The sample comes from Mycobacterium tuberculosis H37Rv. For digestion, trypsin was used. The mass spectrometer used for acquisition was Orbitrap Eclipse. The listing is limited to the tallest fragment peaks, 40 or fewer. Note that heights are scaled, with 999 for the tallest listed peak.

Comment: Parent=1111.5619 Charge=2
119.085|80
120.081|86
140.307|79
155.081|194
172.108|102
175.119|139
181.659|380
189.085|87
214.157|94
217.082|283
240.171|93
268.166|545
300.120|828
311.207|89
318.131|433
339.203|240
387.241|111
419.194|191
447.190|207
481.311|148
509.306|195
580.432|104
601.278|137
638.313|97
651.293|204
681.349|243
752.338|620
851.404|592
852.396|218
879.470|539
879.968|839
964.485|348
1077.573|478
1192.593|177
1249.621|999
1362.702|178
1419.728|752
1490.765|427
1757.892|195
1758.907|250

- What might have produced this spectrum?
  * SETFPGLAGLGDLIVTC(cam)TSQR | 0.99

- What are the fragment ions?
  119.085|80 [?]
120.081|86 [imm(F)]
140.307|79 [?]
155.081|194 [int. PG]
172.108|102 [?]
175.119|139 [y1]
181.659|380 [?]
189.085|87 [a2]
214.157|94 [?]
217.082|283 [b2]
240.171|93 [?]
268.166|545 [int. PGL]
300.120|828 [b3-H2O]
311.207|89 [?]
318.131|433 [b3]
339.203|240 [int. PGLA]
387.241|111 [?]
419.194|191 [?]
447.190|207 [b4-H2O]
481.311|148 [?]
509.306|195 [int. PGLAGL]
580.432|104 [?]
601.278|137 [?]
638.313|97 [?]
651.293|204 [y5]
681.349|243 [?]
752.338|620 [y6]
851.404|592 [y7]
852.396|218 [?]
879.470|539 [y17++]
879.968|839 [y17++ M+1]
964.485|348 [y8]
1077.573|478 [y9]
1192.593|177 [y10]
1249.621|999 [y11]
1362.702|178 [y12]
1419.728|752 [y13]
1490.765|427 [y14]
1757.892|195 [?]
1758.907|250 [?]